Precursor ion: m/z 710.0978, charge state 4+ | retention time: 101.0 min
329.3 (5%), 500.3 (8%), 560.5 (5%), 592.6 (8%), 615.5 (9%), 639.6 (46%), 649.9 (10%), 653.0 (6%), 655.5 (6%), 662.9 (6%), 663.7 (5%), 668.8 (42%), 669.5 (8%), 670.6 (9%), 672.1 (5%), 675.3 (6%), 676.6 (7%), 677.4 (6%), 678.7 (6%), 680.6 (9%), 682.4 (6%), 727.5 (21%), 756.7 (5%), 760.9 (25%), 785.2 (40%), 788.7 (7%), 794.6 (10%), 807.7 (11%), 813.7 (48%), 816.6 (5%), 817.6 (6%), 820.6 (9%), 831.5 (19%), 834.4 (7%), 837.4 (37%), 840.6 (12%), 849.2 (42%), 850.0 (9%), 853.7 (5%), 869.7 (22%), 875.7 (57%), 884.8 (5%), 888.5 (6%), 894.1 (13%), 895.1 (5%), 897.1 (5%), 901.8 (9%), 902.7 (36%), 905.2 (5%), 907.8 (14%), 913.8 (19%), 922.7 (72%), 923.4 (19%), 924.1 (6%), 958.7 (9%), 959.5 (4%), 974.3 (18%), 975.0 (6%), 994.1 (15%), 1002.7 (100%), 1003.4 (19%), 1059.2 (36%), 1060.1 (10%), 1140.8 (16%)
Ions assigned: 592.6: y9^2+, 670.6: y11^2+, 727.5: y12^2+, 785.2: y13^2+, 849.2: y14^2+, 922.7: y15^2+, 615.5: y15^3+, 1002.7: y16^2+, 668.8: y16^3+, 1059.2: y17^2+, 1140.8: y18^2+, 760.9: y18^3+, 794.6: y19^3+, 813.7: y20^3+, 837.4: y21^3+, 875.7: y22^3+, 329.3: b3, 834.4: b8
What it could be:
- VNDAGTYIC[Carbamidomethyl]FQDNGVRPALE[Carbamidomethyl]HYIK: 40%
- VNDAGTYIC[Carbamidomethyl]FQDNGVRPALEH[Carbamidomethyl]YIK: 30%
- other: 30%
The fragments leave the site open.
Precursor neutral mass: 2836.362 Da

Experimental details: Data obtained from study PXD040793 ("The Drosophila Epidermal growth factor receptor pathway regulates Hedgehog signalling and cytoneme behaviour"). The sample is from Drosophila melanogaster. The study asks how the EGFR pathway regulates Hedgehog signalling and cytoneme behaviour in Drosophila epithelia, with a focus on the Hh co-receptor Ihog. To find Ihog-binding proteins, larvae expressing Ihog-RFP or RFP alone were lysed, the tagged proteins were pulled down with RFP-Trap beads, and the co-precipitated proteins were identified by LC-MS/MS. The sample: material: whole larvae; genotype: act-Gal4, Gal80ts > UAS-Ihog-RFP; treatment: RFP-Trap pull-down of Ihog-RFP; time: 18 h transgene expression; extract: RFP-Trap immunoprecipitate. Digestion: trypsin. Note that the data were acquired on LTQ Orbitrap Velos with CID fragmentation. MS2 resolution: low (0.5 m/z tolerance).